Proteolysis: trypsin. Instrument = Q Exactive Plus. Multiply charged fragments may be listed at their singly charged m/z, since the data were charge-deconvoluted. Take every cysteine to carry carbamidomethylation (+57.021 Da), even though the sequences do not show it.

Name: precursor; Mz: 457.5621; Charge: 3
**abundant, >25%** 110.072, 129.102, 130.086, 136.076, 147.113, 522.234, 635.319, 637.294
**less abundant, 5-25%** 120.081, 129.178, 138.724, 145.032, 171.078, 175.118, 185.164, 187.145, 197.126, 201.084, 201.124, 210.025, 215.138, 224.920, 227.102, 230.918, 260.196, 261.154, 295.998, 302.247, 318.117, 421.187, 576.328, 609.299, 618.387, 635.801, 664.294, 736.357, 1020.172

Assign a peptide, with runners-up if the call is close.
  VDHDGIVLTCNK: 99%

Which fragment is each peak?
imm. H 110.072, y_1-H2O 129.102, y_1-NH3 130.086, y_1 147.113, internal LT-CO 187.145, internal LT 215.138, y_2 261.154, y_3 421.187, y_4 522.234, a_6 609.299, y_5 635.319, b_6 637.294, b_7 736.357

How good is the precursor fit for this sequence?
Error in ppm: -1.1 (calculated m/z 457.5626).

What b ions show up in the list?
b6 and b7.

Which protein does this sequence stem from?
OstA-like protein (SAMN05444388_105340, A0A1M7BB71), residues 61 to 72 (other genes whose proteins hold it: 1).